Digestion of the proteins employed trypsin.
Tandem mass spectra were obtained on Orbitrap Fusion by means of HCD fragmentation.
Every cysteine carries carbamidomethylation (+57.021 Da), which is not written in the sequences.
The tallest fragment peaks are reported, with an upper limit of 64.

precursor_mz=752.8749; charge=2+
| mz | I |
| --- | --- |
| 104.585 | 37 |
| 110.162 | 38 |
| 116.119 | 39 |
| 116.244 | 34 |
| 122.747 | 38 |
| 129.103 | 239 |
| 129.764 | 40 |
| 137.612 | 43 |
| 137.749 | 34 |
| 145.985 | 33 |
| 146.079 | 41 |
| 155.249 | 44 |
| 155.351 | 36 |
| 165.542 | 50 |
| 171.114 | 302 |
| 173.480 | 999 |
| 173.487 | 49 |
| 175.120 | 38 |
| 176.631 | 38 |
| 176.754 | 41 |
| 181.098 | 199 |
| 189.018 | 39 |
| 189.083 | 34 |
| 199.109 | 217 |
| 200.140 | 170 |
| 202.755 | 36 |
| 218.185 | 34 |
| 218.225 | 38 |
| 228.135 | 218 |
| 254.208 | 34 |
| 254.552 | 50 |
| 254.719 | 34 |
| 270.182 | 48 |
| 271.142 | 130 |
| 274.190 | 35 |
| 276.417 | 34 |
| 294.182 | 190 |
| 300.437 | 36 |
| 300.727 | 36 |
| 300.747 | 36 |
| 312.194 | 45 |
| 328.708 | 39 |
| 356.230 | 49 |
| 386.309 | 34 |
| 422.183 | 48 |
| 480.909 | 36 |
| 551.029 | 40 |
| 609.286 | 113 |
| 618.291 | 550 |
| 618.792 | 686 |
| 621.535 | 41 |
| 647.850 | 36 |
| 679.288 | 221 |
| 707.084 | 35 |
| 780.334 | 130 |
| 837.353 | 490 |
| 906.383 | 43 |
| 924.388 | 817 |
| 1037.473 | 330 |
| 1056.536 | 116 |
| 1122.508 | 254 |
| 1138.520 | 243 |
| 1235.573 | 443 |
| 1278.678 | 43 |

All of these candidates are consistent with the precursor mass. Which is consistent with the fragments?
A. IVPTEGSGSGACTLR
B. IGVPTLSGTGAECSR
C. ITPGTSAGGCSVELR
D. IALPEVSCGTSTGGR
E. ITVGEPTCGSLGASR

Option B: IGVPTLSGTGAECSR.

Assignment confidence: 99%
Identified fragments:
175.120: y1+
422.183: y3+
679.288: y6+
780.334: y7+
837.353: y8+
924.388: y9+
1037.473: y10+
1138.520: y11+
1235.573: y12+
618.291: y12++
171.114: b2+
270.182: b3+
906.383: y9-H2O+
609.286: y12-H2O++
181.098: internal-PT-H2O
199.109: internal-PT
294.182: internal-PTL-H2O
312.194: internal-PTL
618.792: y12++ isotope